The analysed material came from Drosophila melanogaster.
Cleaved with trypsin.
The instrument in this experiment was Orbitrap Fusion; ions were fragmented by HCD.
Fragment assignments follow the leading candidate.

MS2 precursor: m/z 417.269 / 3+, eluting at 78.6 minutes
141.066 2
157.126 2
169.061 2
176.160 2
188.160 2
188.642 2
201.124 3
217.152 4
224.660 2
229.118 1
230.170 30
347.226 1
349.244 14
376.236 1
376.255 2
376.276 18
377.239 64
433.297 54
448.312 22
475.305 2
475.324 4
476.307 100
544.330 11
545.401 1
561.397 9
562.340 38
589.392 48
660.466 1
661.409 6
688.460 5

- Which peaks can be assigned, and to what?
  188.642 = y1^2, 201.124 = int(VE-CO), 217.152 = y2^2, 229.118 = int(VE), 230.170 = whole tag, 349.244 = a1, 376.276 = y1, 377.239 = b1, 433.297 = y2, 448.312 = a2, 476.307 = b2, 544.330 = y3-H2O, 561.397 = a3, 562.340 = y3, 589.392 = b3, 660.466 = a4, 661.409 = y4, 688.460 = b4

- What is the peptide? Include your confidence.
  1) [TMT6plex]-FVIVEGK[TMT6plex], probability 99%

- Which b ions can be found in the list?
  b1, b2, b3 and b4.

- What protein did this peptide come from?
  Protein lethal(2)essential for life (l(2)efl, P82147), residues 101 to 107.

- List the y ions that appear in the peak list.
  y1, y2, y3 and y4.

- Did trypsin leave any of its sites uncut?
  It has none.